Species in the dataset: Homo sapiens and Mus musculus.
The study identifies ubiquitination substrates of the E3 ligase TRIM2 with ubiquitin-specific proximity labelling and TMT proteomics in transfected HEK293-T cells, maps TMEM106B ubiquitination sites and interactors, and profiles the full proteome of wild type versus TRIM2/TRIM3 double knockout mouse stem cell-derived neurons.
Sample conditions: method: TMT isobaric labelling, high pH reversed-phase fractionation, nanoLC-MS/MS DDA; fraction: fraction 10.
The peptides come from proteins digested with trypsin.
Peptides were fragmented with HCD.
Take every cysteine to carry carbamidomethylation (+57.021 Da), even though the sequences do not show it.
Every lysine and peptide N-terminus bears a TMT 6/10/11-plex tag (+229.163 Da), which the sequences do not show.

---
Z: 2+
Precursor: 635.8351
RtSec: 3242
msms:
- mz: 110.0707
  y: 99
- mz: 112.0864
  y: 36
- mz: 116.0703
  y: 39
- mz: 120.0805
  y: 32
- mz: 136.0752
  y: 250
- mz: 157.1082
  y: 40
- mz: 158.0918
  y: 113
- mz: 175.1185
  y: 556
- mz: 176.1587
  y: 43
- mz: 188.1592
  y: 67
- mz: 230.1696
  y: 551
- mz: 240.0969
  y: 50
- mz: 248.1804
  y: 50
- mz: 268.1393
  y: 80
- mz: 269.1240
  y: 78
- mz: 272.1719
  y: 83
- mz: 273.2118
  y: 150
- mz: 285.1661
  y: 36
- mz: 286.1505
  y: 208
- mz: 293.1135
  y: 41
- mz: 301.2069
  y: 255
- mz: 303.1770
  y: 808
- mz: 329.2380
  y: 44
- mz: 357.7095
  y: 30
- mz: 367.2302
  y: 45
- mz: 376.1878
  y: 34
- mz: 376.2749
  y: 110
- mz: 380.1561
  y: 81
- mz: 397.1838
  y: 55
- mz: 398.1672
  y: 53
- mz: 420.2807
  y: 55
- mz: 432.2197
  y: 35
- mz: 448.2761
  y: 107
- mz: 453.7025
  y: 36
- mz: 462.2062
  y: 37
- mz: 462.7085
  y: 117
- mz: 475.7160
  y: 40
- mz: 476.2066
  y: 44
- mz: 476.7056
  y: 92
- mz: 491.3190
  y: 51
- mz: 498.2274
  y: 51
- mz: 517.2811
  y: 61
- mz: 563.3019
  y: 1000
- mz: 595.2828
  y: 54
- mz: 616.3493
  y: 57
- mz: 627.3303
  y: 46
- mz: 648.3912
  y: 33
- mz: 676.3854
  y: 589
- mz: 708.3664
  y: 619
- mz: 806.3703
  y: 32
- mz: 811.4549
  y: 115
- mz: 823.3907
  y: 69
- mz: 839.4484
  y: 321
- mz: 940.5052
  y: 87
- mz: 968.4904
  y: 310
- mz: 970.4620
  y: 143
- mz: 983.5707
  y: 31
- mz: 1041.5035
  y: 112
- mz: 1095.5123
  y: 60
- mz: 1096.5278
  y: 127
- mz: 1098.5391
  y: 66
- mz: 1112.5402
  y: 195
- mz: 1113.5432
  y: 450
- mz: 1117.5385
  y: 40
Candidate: AFDLYEQR
Match confidence: very strong
Molecular formula: C55[13C]4H88N13[15N]O17 | Calculated mass: 1269.6556 Da | Precursor mass error: +0.0 ppm | Share of listed intensity explained: 70% | Bonds covered: 7 of 7 | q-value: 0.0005 | Observed mass: 1269.656 Da
Annotated peaks: 175.12: y1, 303.18: y2, 432.22: y3, 595.28: y4, 708.37: y5, 823.39: y6, 970.46: y7, 301.21: b1, 448.28: b2, 563.30: b3, 676.39: b4, 839.45: b5, 968.49: b6, 157.11: y1-H2O, 158.09: y1-NH3, 285.17: y2-H2O, 286.15: y2-NH3, 806.37: y6-NH3, 273.21: a1, 420.28: a2, 648.39: a4, 811.45: a5, 293.11: int YE, 376.19: int FDL, 112.09: R-NH3 immonium, 120.08: F immonium, 136.08: Y immonium, 230.17: tag ion